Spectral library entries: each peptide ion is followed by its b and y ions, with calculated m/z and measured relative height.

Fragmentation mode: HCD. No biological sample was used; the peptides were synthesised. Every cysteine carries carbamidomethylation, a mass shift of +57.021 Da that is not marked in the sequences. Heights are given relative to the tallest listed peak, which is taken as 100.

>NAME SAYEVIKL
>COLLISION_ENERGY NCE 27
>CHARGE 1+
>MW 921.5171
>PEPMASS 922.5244
• peak 260.197 27 y2
• peak 322.140 17 b3
• peak 373.281 21 y3
• peak 451.182 78 b4
• peak 472.349 11 y4
• peak 550.251 100 b5
• peak 601.392 5 y5
• peak 663.335 28 b6
• peak 764.455 6 y6
• peak 791.430 4 b7

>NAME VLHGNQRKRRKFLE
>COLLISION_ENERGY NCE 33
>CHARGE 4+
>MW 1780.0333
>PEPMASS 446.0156
• peak 148.060 1 y1
• peak 213.160 2 b2
• peak 261.145 1 y2
• peak 261.145 1 b5^2
• peak 350.219 1 b3
• peak 420.926 1 y9^3
• peak 424.759 1 y6^2
• peak 458.941 1 y10^3
• peak 477.948 15 y11^3
• peak 488.806 1 y7^2
• peak 523.634 100 y12^3
• peak 561.329 41 y13^3
• peak 566.857 1 y8^2
• peak 630.886 1 y9^2
• peak 687.907 1 y10^2
• peak 692.409 1 y5
• peak 716.418 4 y11^2
• peak 784.948 1 y12^2

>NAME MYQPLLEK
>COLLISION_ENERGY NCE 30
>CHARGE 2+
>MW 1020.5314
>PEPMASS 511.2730
• peak 147.113 8 y1
• peak 276.155 11 y2
• peak 295.111 18 b2
• peak 300.192 1 y5^2
• peak 389.239 13 y3
• peak 423.170 8 b3
• peak 445.753 2 y7^2
• peak 502.324 6 y4
• peak 599.376 100 y5
• peak 727.435 22 y6
• peak 746.391 1 b6
• peak 890.498 31 y7

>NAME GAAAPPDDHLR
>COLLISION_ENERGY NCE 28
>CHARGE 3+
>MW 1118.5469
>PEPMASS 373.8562
• peak 129.066 20 b2
• peak 175.119 10 y1
• peak 200.103 14 b3
• peak 270.648 3 y4^2
• peak 288.203 3 y2
• peak 368.193 5 b5
• peak 376.688 29 y6^2
• peak 425.214 100 y7^2
• peak 460.733 3 y8^2
• peak 540.289 5 y4
• peak 655.316 8 y5
• peak 752.369 39 y6
• peak 849.421 7 y7